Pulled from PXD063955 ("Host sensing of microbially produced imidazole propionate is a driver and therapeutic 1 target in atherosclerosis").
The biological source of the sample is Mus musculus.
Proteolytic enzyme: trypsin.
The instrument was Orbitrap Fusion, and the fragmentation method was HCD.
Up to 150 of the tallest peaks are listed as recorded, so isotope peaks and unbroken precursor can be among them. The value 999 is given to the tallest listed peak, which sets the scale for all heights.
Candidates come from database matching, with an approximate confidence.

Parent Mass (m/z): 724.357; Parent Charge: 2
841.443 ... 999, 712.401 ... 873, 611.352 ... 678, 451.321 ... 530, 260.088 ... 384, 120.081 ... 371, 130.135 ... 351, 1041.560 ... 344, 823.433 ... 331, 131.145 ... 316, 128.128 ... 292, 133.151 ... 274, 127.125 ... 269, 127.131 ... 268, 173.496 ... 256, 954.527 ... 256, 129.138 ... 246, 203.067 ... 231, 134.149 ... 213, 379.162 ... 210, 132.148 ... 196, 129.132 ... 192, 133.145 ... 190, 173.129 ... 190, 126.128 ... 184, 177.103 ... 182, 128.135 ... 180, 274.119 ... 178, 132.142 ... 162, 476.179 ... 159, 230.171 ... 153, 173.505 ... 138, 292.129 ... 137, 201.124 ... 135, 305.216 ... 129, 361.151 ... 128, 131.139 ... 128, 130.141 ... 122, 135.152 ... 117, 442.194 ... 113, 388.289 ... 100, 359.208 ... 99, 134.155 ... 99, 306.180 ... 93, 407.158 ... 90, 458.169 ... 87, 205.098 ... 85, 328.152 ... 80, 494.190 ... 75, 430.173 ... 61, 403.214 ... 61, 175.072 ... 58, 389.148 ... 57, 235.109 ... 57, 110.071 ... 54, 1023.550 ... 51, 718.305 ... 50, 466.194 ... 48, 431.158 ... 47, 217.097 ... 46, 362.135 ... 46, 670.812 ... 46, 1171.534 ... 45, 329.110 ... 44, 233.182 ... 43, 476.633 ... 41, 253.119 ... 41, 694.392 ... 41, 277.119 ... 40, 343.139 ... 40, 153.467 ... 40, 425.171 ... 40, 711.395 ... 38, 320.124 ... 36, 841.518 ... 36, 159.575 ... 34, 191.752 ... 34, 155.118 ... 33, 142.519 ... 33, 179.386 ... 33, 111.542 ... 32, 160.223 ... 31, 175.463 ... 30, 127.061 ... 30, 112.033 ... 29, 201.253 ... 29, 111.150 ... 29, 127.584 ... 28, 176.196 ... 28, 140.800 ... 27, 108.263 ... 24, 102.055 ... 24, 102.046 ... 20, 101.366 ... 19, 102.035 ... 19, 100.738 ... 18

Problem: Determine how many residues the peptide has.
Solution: Number of residues: 10.

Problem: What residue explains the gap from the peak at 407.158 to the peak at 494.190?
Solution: The residue matching the gap of 87.032 is serine (S), residue mass 87.032.

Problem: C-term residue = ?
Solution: Lysine (K)

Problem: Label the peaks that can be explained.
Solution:
mz,ion
102.055,Imm-E
120.081,Imm-F
126.128,tag reporter
127.125,tag reporter
127.131,tag reporter
128.128,tag reporter
128.135,tag reporter
129.132,tag reporter
129.138,tag reporter
130.135,tag reporter
130.141,tag reporter
131.139,tag reporter
131.145,tag reporter
132.142,tag reporter
132.148,tag reporter
133.145,tag reporter
133.151,tag reporter
134.149,tag reporter
134.155,tag reporter
135.152,tag reporter
173.129,int SI-CO
175.072,a2
177.103,int GF-CO
201.124,int SI
203.067,b2
205.098,int GF
217.097,int FS-H2O
235.109,int FS
260.088,b3
274.119,int GFS-H2O
292.129,int GFS
305.216,tag ion
320.124,int DGF
379.162,a4
389.148,b4-H2O
407.158,b4
451.321,y1
466.194,a5
476.179,b5-H2O
494.190,b5
611.352,y2
694.392,y3-H2O
712.401,y3
718.305,b7-H2O
823.433,y4-H2O
841.443,y4
954.527,y5
1023.550,y6-H2O
1041.560,y6

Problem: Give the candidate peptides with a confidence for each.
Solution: SDGFSIETC[Carbamidomethyl]K[TMTpro] (very high, 99%)

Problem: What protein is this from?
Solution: Calpain-2 catalytic subunit (Capn2, O08529), residues 569 to 578.

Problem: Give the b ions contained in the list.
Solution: b2, b3, b4 and b5.

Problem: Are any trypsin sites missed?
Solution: Zero.